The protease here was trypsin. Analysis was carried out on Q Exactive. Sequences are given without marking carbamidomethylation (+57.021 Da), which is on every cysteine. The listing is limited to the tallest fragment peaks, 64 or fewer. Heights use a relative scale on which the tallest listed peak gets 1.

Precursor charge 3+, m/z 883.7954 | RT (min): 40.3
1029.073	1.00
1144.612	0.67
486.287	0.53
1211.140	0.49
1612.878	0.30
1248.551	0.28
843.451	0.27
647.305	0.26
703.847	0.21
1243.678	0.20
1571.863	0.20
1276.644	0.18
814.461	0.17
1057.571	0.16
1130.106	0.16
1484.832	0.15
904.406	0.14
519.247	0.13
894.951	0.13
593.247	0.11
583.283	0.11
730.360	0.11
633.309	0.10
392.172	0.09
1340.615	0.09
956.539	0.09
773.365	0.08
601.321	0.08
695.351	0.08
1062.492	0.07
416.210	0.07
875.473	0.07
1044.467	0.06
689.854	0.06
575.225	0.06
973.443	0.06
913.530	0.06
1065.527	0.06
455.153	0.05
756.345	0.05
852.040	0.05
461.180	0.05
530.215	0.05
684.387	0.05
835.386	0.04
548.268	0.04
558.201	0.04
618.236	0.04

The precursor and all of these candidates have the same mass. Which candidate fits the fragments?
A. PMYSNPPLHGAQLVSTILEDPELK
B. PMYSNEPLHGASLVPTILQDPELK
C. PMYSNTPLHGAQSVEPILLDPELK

Option A.

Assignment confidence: secure
Annotation: [(486.29, "y4"), (601.32, "y5"), (730.36, "y6"), (843.45, "y7"), (956.54, "y8"), (1057.57, "y9"), (1144.61, "y10"), (1243.68, "y11"), (1484.83, "y13"), (1612.88, "y15"), (875.47, "y16^2"), (1029.07, "y19^2"), (1211.14, "y22^2"), (1276.64, "y23^2"), (392.17, "b3"), (593.25, "b5"), (519.25, "b9^2"), (583.28, "b11^2"), (647.31, "b12^2"), (703.85, "b13^2"), (461.18, "b4-18"), (575.23, "b5-18"), (894.95, "b17-18^2")]